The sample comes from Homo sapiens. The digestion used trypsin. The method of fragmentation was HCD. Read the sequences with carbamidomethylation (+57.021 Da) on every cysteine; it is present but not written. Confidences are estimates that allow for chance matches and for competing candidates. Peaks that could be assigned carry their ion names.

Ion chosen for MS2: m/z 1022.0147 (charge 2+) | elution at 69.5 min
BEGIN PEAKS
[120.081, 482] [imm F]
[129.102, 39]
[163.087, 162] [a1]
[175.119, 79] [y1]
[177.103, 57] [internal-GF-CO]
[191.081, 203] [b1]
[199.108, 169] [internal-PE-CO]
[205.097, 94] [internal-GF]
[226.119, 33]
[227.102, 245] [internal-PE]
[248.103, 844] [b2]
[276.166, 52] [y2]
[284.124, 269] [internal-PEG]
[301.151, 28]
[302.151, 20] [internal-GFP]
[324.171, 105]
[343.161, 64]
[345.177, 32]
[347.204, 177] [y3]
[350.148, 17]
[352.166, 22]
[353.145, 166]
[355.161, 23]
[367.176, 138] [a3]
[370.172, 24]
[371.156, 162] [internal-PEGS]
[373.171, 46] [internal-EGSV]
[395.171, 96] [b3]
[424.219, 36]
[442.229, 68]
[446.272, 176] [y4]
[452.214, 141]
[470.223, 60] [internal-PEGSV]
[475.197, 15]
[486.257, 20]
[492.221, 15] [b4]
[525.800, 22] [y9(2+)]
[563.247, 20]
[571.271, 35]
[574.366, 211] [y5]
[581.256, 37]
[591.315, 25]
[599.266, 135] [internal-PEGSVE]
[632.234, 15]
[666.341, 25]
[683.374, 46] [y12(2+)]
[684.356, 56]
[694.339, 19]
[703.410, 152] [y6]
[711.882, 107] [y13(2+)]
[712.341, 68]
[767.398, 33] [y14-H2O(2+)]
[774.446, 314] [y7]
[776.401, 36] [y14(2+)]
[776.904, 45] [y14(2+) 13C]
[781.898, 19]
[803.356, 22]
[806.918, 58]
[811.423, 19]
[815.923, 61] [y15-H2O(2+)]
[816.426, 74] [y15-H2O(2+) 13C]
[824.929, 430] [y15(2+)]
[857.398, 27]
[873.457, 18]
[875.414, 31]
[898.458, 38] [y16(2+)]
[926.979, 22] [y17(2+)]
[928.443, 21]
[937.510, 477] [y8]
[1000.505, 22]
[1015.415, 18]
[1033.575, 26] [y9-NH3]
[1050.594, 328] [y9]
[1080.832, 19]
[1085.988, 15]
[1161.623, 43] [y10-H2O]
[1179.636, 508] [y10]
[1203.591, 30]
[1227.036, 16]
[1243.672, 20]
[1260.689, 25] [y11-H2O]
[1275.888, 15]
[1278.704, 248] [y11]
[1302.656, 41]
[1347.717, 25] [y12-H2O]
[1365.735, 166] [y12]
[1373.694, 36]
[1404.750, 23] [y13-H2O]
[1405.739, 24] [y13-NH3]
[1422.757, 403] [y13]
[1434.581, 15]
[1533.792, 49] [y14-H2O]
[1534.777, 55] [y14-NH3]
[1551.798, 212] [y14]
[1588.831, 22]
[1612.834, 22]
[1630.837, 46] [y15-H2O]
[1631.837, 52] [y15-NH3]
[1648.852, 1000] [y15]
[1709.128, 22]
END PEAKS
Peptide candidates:
* [Carbamyl]-FGFPEGSVELYAEKVATR, probability 99%
Calculated monoisotopic mass: 2042.0109 Da
Precursor mass error: +1.9 ppm
Bond coverage: 17 of 17
Taxon: Homo sapiens
Measured neutral mass: 2042.015 Da